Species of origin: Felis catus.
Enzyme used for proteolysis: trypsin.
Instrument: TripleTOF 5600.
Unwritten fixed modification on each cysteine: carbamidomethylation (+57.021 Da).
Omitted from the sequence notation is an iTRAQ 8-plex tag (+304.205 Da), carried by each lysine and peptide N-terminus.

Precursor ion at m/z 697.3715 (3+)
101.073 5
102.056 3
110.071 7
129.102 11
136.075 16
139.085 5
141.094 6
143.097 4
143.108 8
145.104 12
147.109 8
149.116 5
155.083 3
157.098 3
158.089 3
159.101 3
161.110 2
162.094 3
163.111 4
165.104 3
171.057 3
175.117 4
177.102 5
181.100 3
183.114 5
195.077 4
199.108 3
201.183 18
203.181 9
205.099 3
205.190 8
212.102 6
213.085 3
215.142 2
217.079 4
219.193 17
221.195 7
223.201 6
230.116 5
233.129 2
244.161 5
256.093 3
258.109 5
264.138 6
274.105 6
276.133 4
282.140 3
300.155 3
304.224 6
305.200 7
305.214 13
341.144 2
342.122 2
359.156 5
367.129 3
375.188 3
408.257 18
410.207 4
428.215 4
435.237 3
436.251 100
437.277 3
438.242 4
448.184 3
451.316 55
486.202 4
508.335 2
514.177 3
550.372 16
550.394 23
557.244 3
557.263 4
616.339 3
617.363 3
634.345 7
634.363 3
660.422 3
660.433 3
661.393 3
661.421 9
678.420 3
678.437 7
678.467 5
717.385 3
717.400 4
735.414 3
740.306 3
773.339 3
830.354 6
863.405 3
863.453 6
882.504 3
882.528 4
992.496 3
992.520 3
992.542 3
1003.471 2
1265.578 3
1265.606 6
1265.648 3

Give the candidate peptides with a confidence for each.
MPTTQETDGFQVK [0.99]

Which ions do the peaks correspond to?
451.316 y1
550.394 y2
678.437 y3
882.528 y5
436.251 b1
634.345 b3
735.414 b4
863.453 b5
992.496 b6
1265.606 b9
660.433 y3-H2O
661.421 y3-NH3
616.339 b3-H2O
717.385 b4-H2O
408.257 a1
282.140 int(PTT-H2O)
300.155 int(PTT)
341.144 int(TQE-H2O)
359.156 int(TQE)
428.215 int(PTTQ)